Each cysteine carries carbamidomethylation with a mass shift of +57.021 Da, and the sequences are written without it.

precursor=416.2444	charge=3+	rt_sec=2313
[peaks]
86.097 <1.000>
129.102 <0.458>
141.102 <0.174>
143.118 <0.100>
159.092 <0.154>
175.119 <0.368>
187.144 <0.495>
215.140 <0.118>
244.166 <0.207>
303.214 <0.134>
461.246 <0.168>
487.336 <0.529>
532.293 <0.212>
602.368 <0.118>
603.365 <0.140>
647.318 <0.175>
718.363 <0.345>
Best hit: M(ox)KLEELALKR
Probability correct: 0.90
Chemical formula: C54H99N15O16S | Theoretical neutral mass: 1245.7115 Da | Precursor mass error: -0.1 ppm | Matched intensity: 45% | Observed mass: 1245.711 Da
Peak labels: imm L/I at 86.10, y1 at 175.12, y2 at 303.21, y4 at 487.34, b5 at 647.32

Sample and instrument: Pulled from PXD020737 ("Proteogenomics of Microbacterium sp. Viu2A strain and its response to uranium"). Sample origin: Microbacterium sp. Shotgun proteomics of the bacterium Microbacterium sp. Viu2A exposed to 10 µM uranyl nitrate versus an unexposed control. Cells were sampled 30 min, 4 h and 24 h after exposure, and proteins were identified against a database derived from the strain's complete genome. Sample conditions: strain: Viu2A. Protease used: trypsin. Analysis was carried out on Q Exactive HF.